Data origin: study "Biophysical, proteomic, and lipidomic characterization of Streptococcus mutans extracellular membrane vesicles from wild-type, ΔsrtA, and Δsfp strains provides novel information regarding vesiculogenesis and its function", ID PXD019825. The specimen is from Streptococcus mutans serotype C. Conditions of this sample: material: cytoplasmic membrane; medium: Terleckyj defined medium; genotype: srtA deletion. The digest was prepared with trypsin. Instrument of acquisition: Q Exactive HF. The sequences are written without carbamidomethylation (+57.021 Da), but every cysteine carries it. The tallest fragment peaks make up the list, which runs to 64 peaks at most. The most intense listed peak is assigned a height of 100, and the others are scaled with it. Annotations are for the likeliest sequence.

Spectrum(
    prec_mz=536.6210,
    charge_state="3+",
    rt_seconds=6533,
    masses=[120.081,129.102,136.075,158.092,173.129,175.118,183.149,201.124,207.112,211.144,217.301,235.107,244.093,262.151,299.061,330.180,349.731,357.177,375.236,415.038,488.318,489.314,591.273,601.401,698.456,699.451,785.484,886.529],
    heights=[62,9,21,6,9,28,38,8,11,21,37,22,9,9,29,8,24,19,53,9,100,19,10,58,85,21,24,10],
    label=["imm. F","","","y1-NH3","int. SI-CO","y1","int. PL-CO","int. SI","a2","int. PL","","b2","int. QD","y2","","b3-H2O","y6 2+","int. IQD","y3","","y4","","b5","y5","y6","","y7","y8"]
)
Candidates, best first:
1. FSIQDMTSPLILSR | 99%
Elemental formula: C71H118N18O22S
Error: +1.4 ppm
Share of listed intensity explained: 81%
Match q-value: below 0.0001
From protein: ATP-dependent helicase/nuclease subunit A (addA, Q8DT76)
Protein's organism: Streptococcus mutans
Order not shown by the fragments: F1-S2, I3-D5